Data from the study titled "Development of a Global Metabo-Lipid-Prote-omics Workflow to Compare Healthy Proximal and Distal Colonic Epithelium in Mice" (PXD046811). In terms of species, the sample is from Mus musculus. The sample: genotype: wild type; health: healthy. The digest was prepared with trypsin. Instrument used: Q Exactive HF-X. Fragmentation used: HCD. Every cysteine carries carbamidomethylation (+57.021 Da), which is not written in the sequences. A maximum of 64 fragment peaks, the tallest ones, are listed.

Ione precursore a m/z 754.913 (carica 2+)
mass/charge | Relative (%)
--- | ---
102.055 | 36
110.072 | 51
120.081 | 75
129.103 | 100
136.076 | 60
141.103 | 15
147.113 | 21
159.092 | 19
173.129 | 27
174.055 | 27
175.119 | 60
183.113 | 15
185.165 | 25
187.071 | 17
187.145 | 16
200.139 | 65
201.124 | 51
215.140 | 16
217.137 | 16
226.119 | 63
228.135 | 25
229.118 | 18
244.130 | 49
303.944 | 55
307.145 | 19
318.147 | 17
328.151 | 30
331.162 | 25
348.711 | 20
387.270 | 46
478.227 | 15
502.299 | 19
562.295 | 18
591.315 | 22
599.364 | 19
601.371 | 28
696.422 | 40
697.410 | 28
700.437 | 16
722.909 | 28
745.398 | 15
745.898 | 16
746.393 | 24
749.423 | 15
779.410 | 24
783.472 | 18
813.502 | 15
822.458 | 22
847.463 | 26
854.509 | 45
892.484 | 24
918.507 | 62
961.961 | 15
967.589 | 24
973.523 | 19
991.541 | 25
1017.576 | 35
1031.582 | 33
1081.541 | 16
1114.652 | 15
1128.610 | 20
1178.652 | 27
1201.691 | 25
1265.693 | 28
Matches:
1) DKSFLAM(+15.99)VVDIVR (confident)
Molecular formula: C67H113N17O20S
Bonds covered: 10 of 12
Precursor neutral mass: 1507.811 Da
Ion assignments:
175.119 y1
387.270 y3
502.299 y4
601.371 y5
700.437 y6
847.463 y7
918.507 y8
1031.582 y9
1178.652 y10
1265.693 y11
244.130 b2
331.162 b3
478.227 b4
591.315 b5
783.472 y7-64
854.509 y8-64
967.589 y9-64
1201.691 y11-64
226.119 b2-18
722.909 parent-64(2+)
745.898 parent-18(2+)
746.393 parent-17(2+)
318.147 int. AM(+15.99)V
120.081 immonium F